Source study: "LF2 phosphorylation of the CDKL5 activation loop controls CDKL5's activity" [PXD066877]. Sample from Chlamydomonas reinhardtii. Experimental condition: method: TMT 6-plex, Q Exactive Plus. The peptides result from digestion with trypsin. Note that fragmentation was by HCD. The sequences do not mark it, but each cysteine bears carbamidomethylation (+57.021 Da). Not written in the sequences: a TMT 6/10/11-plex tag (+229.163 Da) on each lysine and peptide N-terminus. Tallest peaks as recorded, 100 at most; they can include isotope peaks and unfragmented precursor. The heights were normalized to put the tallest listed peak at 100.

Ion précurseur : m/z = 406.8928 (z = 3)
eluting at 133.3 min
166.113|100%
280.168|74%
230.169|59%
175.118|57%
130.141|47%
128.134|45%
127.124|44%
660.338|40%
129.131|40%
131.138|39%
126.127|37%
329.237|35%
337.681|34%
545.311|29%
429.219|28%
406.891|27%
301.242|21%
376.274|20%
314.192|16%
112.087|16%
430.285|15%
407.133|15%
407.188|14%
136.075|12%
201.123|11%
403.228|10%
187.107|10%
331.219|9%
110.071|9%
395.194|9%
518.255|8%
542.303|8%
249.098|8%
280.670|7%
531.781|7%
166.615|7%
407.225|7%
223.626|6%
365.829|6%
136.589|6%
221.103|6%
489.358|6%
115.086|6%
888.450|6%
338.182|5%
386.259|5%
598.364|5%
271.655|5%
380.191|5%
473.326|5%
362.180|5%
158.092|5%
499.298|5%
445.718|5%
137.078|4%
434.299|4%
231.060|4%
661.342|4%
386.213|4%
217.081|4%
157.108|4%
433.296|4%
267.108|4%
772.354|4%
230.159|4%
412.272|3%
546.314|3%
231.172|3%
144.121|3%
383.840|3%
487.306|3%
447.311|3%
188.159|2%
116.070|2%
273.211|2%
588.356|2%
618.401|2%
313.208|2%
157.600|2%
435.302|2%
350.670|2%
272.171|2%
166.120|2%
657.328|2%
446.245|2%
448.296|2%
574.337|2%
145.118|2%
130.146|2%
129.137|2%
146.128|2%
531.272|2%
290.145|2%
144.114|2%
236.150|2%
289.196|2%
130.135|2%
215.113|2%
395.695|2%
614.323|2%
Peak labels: y1 (175.118); y2 (331.219); y2++ (166.113); y3 (446.245); y3++ (223.626); y4++ (280.168); y5++ (337.681); y6++ (395.194); y7++ (445.718); b1 (329.237); b2 (430.285); b3 (545.311); b4 (660.338); b6 (888.450); y1-H2O (157.108); y1-NH3 (158.092); y2-H2O (313.208); y2-NH3 (314.192); y2-NH3++ (157.600); y3-NH3 (429.219); y3-NH3++ (215.113); y4-NH3 (542.303); y4-NH3++ (271.655); y5-NH3 (657.328); y6-NH3 (772.354); b2-H2O (412.272); a1 (301.242); precursor+++ (406.891); internal TD (217.081); internal DD (231.060); imm R-NH3 (112.087); tag ion (230.169); reporter ion (126.127); reporter ion (127.124); reporter ion (128.134); reporter ion (129.131); reporter ion (129.137); reporter ion (130.135); reporter ion (130.141); reporter ion (130.146); reporter ion (131.138); y2++ M+1 (166.615); tag ion M+1 (231.172); y4++ M+1 (280.670); y5++ M+1 (338.182); y6++ M+1 (395.695); precursor+++ M+1 (407.225); b3 M+1 (546.314); b4 M+1 (661.342)
Top hit: VTDDLDRR
Confidence in the match: confident, 99%
Formula: C47[13C]4H88N15[15N]O18
Calculated monoisotopic mass: 1217.6567 Da
Mass error: -0.1 ppm
Share of listed intensity explained: 78%
Bond coverage: 7 of 7
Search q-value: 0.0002
Source protein: AAA+ ATPase domain-containing protein (CHLRE_14g627576v5, A0A2K3CYE9)
Protein positions: 3796-3803
Taxon: Chlamydomonas reinhardtii
Neutral mass: 1217.657 Da